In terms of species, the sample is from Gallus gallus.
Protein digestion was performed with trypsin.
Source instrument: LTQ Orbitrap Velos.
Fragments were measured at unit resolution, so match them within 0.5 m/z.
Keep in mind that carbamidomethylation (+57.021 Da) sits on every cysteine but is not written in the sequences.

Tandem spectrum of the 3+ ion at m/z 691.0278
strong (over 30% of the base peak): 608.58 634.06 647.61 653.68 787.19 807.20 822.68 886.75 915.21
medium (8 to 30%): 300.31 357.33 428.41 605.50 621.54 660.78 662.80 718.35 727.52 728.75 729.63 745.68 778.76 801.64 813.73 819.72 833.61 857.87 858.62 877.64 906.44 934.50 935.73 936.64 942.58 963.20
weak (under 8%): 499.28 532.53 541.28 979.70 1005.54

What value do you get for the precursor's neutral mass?
It is 2070.062 Da, since (m/z − 1.00728) × 3 gives that value.

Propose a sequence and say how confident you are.
(ac)-AEGGAADLETQRTDVAALLK
Confidence: 99%

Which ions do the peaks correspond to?
300.31 [b3], 357.33 [b4], 428.41 [b5], 499.28 [b6], 608.58 [y11++], 621.54 [b12++], 653.68 [y19+++], 727.52 [b8], 787.19 [y14++], 813.73 [y15-H2O++ or y8-NH3], 822.68 [y15++], 877.64 [y17-H2O++], 886.75 [y17++], 915.21 [y18++], 963.20 [b19++], 979.70 [y19++]

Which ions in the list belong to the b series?
b3, b4, b5, b6, b8, b12 and b19.